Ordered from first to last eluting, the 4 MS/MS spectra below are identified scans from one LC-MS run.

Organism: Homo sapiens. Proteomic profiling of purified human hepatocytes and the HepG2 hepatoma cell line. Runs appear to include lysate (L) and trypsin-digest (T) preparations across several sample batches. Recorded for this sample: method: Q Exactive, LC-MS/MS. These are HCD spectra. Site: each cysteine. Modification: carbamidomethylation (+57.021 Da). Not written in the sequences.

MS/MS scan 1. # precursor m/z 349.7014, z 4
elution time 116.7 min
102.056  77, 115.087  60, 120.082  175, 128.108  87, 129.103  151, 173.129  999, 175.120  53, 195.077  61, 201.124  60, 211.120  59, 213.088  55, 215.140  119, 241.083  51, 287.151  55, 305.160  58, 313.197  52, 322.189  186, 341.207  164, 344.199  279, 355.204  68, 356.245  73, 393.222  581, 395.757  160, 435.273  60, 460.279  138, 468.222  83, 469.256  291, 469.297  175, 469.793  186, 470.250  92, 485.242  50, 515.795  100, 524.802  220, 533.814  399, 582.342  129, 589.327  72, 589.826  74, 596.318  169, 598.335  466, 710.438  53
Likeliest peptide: SLEEARKIFRF (confidence 99%)
Mass error: +6.8 ppm
Stretches of unproven order: S1-L2, A5-R6, R10-F11
Fragment matches: 173.129: a2+, 598.335: y9++, 533.814: y8++, 469.256: y3+, 322.189: y2+, 120.082: imm. F, 469.297: y7++, 582.342: y4+, 102.056: imm. E, 589.826: y9-NH3++, 589.327: y9-H2O++, 201.124: b2+, 305.160: y2-NH3+, 710.438: y5+, 313.197: y7+++

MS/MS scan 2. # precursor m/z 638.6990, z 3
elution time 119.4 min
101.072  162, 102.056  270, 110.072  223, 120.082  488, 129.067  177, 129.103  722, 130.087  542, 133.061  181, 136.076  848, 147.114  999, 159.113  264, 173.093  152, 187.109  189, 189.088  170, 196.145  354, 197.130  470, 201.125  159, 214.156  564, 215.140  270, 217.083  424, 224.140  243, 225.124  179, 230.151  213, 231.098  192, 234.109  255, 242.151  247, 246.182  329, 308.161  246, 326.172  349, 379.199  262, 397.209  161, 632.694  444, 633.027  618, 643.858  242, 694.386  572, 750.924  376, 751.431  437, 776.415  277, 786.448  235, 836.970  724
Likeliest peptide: QLTALTGRIQEAGTEVVK (confidence 90%)
Mass error: +8.9 ppm
Protein match: Malate dehydrogenase, mitochondrial (MDH2, P40926)
Residues: 222-239
Taxon: Homo sapiens
Stretches of unproven order: Q1-L2, G7-V16
Fragment matches: 147.114: y1+, 836.970: y16++, 129.103: y1-H2O+, 633.027: p-NH3+++, 694.386: y13++, 214.156: a2+, 130.087: y1-NH3+, 197.130: internal LT-H2O, 632.694: p-H2O+++, 751.431: y14++ isotope, 750.924: y14++, 326.172: b3-NH3+, 246.182: y2+, 776.415: b15-H2O++, 102.056: imm. E, 215.140: internal LT, 242.151: b2+, 224.140: b2-H2O+, 643.858: y12++, 786.448: y15++, 231.098: internal TE, 225.124: b2-NH3+, 129.067: internal AG, 101.072: a1+, 397.209: b4-NH3+, 173.093: internal TA

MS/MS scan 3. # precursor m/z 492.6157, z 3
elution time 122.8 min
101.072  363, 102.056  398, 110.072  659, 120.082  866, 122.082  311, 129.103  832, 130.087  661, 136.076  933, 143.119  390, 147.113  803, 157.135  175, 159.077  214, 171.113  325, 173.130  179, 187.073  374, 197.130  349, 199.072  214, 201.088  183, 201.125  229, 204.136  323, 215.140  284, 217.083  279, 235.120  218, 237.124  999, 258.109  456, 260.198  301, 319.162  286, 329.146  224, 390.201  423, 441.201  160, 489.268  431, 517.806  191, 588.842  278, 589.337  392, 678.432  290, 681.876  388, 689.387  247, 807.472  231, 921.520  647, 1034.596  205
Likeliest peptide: LGEAALNEYLRVK (confidence 99%)
Mass error: +7.4 ppm
Protein match: Cytosolic 10-formyltetrahydrofolate dehydrogenase (ALDH1L1, O75891)
Residues: 884-896
Taxon: Homo sapiens
Stretches of unproven order: Y9-V12
Fragment matches: 136.076: imm. Y, 129.103: y1-H2O+, 147.113: y1+, 130.087: y1-NH3+, 921.520: y7+, 258.109: internal GEA, 102.056: imm. E, 143.119: a2+, 681.876: y12++, 171.113: b2+, 678.432: y5+, 588.842: y10++, 807.472: y6+, 329.146: internal GEAA, 1034.596: y8+, 517.806: y8++

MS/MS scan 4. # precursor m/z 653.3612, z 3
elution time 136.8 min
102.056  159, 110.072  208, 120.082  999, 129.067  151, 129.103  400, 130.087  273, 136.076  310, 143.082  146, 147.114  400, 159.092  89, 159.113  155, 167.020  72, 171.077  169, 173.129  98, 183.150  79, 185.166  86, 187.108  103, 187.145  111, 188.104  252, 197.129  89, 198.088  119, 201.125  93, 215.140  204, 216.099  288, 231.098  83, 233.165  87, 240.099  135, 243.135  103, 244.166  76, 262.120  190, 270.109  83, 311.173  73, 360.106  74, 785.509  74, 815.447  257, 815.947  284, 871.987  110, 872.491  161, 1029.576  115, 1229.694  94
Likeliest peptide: NTLGTEITVEDQLARGLK (confidence 90%)
Mass error: +7.0 ppm
Protein match: Non-selective voltage-gated ion channel VDAC1 (VDAC1, P21796)
Residues: 79-96
Taxon: Homo sapiens
Stretches of unproven order: N1-T2, G4-I7, T8-V9, E10-D11, Q12-R15, G16-L17
Fragment matches: 129.103: y1-H2O+, 147.114: y1+, 216.099: b2+, 815.947: y15++ isotope, 130.087: y1-NH3+, 815.447: y15++, 188.104: a2+, 872.491: y16++ isotope, 102.056: imm. E, 159.113: y3++, 198.088: b2-H2O+, 1029.576: y9+, 871.987: y16++, 1229.694: y11+, 785.509: y7+, 311.173: b3-H2O+